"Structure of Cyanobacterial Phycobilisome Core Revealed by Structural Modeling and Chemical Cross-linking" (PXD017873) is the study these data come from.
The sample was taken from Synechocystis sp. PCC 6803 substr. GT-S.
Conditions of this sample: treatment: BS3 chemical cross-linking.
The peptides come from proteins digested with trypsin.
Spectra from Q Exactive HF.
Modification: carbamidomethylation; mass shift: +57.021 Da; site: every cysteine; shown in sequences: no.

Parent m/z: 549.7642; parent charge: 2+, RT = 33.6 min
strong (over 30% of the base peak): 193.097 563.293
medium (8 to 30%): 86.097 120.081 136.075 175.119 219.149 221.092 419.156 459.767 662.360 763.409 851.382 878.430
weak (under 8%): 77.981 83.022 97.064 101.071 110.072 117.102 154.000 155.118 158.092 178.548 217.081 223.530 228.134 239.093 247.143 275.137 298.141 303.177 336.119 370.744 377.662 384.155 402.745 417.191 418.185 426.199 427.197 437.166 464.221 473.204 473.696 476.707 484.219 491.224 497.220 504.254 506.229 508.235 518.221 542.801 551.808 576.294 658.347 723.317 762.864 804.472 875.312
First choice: GYDTVPYQR (0.99)
PTMs: none
Calculated monoisotopic mass: 1097.5142 Da
Bond coverage: 6 of 8
Measured neutral mass: 1097.514 Da
Specificity: one end was not made by the enzyme
Interpreted peaks:
175.119: y1
303.177: y2
563.293: y4
662.360: y5
763.409: y6
878.430: y7
221.092: b2
336.119: b3
437.166: b4
158.092: y1-NH3
419.156: b4-H2O
518.221: b5-H2O
193.097: a2
217.081: internal-DT
101.071: Imm-Q
136.075: Imm-Y